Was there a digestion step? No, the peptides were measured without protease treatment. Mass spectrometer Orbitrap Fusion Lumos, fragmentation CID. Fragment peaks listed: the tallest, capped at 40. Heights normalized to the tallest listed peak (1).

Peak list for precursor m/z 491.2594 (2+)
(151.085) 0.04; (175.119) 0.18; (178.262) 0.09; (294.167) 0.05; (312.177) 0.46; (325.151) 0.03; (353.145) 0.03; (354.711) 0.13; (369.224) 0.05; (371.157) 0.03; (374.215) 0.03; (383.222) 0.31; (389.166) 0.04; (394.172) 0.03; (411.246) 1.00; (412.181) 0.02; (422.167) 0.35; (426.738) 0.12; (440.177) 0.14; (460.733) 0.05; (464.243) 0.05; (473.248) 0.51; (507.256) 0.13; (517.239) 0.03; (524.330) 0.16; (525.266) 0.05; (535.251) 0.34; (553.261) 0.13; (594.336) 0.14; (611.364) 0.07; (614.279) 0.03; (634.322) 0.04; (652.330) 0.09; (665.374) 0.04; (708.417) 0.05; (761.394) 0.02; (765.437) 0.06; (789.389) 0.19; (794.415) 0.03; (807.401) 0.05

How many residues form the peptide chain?
9 amino acid residues.

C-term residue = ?
R, that is, arginine.

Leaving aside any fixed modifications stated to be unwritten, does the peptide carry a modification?
No, nothing to report.

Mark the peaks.
175.119 is y1; 312.177 is y2; 411.246 is y3; 524.330 is y4; 611.364 is y5; 708.417 is y6; 354.711 is y6^2+; 765.437 is y7; 383.222 is y7^2+; 426.738 is y8^2+; 371.157 is b4; 807.401 is b8; 294.167 is y2-H2O; 594.336 is y5-NH3; 374.215 is y7-H2O^2+; 353.145 is b4-H2O; 440.177 is b5-H2O; 553.261 is b6-H2O; 652.330 is b7-H2O; 789.389 is b8-H2O

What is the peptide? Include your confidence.
ESGPSIVHR, 0.99